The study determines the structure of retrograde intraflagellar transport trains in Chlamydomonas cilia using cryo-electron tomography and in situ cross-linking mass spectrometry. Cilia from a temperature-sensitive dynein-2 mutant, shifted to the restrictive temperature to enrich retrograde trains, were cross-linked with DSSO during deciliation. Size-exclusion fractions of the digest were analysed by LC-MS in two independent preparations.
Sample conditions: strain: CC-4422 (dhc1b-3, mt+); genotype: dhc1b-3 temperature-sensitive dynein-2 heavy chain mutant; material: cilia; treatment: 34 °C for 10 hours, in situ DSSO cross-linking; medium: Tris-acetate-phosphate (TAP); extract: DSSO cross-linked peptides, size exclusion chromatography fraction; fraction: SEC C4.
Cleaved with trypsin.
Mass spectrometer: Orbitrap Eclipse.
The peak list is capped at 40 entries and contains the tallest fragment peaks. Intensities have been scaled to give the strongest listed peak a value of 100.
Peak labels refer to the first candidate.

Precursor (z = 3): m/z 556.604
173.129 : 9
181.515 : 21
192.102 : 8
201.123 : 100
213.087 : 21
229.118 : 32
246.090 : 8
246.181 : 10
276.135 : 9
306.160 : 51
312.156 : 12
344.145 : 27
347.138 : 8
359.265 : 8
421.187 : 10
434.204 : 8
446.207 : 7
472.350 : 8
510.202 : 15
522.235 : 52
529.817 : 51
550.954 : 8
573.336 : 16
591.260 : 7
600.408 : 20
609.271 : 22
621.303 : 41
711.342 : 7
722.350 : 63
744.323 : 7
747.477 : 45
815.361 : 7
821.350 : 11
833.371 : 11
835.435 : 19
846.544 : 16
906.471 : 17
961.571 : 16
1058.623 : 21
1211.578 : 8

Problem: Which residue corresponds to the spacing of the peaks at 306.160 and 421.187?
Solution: A residue mass of 115.027, that of aspartate (D), matches the observed gap of 115.027.

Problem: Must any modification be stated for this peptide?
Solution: None.

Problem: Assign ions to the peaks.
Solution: 306.160 y2 +MR, 421.187 y3 +D, 522.235 y4 +T, 621.303 y5 +V, 722.350 y6 +T, 835.435 y7 +L, 906.471 y8 +A, 1211.578 y11 +SSM, 229.118 b2 +DL, 344.145 b3 +D, 833.371 b8, 711.342 y13-H2O^2, 744.323 b7-H2O, 815.361 b8-H2O, 201.123 a2

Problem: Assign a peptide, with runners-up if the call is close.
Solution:
- DLDISSMALTVTDMR (99%)

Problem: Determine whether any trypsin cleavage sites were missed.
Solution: None were missed.

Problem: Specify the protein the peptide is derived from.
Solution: Dynein axonemal heavy chain 7 (CHLRE_05g244250v5, A0A2K3DSC5), residues 492 to 506.

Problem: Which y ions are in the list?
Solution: y2, y3, y4, y5, y6, y7, y8 and y11.

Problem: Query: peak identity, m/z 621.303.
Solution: The peak at m/z 621.303 belongs to y5, i.e. the last 5 residues (VTDMR), charge 1+.